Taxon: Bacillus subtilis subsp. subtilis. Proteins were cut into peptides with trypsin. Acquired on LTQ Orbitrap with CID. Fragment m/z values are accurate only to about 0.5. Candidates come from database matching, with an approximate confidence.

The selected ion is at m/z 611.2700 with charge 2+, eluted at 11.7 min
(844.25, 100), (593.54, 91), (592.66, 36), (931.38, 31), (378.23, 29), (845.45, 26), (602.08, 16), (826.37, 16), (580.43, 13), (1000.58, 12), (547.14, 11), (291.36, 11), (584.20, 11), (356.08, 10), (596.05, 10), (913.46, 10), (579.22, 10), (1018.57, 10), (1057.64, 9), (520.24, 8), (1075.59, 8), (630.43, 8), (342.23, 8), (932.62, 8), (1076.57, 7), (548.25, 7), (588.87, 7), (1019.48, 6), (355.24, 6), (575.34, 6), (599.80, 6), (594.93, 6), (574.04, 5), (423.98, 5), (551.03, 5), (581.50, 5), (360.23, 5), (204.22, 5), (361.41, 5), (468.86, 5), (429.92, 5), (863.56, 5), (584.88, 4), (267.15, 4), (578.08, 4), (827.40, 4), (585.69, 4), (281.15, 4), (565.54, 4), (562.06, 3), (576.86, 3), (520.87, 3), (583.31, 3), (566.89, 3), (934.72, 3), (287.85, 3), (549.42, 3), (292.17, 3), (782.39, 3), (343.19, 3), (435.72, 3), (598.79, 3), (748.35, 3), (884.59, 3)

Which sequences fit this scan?
[+42.0106]-SSAADRDVSSGQ 85%

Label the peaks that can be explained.
y2 (204.22) | y3 (291.36) | y4-H2O (360.23) | y4 (378.23) | y11 2+ (547.14) | y6-NH3 (575.34) | y6 (592.66) | b6 (630.43) | y7 (748.35) | b8-H2O (826.37) | b8 (844.25) | b8 isotope (845.45) | y8 (863.56) | b9-H2O (913.46) | b9 (931.38) | b10-H2O (1000.58) | b10 (1018.57) | b10 isotope (1019.48) | b11-H2O (1057.64) | b11 (1075.59)

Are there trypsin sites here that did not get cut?
It contains 1, located after R6.